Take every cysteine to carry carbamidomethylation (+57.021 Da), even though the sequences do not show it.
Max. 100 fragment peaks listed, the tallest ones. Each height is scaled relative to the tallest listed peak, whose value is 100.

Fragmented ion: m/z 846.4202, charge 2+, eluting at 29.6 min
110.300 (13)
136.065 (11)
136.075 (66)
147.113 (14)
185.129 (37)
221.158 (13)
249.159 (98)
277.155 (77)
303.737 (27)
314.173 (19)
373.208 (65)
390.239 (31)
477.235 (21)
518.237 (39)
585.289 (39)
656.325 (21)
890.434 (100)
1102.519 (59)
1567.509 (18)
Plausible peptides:
- YILAEPDPHAPDPEK, near certain
Precursor mass error: +3.3 ppm
Share of listed intensity explained: 87%
Cleavages seen: 8 of 14
Source protein: Set1/Ash2 histone methyltransferase complex subunit ASH2 (ASH2L, Q9UBL3)
Protein positions: 343-357
Precursor neutral mass: 1690.826 Da
Ion assignments:
| m/z | ion |
|---|---|
| 890.434 | y8 |
| 249.159 | a2 |
| 277.155 | b2 |
| 136.075 | immonium Y |
| 373.208 | y3 |
| 1102.519 | y10 |
| 518.237 | internal-PDPHA |
| 585.289 | y5 |
| 185.129 | internal-LA |
| 390.239 | b3 |
| 656.325 | y6 |
| 314.173 | internal-LAE |
| 147.113 | y1 |

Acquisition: Species: Homo sapiens. Recorded for this sample: material: nuclear extract; genotype: doxycycline-inducible 3xFlag-VCX3A; extract: anti-Flag immunoprecipitate. The proteins had been digested by trypsin. Instrument: Q Exactive HF (fragmentation by HCD).